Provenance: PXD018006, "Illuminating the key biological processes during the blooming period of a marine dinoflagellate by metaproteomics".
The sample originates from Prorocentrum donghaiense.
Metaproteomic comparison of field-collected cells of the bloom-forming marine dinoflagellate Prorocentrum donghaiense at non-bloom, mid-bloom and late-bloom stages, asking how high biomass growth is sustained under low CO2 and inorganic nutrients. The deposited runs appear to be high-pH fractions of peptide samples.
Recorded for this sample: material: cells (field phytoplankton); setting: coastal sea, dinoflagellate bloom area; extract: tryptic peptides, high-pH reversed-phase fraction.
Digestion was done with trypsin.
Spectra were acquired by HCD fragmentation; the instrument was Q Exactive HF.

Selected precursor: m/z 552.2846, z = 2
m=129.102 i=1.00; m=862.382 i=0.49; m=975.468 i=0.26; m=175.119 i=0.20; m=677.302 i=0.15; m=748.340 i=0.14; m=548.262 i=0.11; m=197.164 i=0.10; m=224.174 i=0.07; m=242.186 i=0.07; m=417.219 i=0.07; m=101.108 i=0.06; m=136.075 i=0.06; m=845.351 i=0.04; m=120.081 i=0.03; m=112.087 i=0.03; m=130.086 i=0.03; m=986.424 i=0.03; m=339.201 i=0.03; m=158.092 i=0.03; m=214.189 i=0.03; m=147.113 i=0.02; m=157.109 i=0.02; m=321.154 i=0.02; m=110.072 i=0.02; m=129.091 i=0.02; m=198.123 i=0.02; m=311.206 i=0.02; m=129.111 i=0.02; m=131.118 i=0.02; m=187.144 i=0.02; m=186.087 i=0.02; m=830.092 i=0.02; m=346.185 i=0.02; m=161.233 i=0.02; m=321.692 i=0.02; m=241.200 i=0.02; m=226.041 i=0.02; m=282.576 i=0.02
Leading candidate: KLNAEMANGR
Posterior probability: 99%
PTMs: none
Formula: C44H78N16O15S
Error: -0.6 ppm
Bond coverage: 8 of 9
Observed mass: 1102.555 Da
Order not shown by the fragments: N8-G9
Assigned peaks: y8 862.382, y9 975.468, y1 175.119, y6 677.302, y7 748.340, y5 548.262, b2-H2O 224.174, b2 242.186, y4 417.219, a1 101.108, y8-NH3 845.351, immonium R-NH3 112.087, b3-NH3 339.201, y1-NH3 158.092, a2 214.189, y1-H2O 157.109, int. NA 186.087, y3 346.185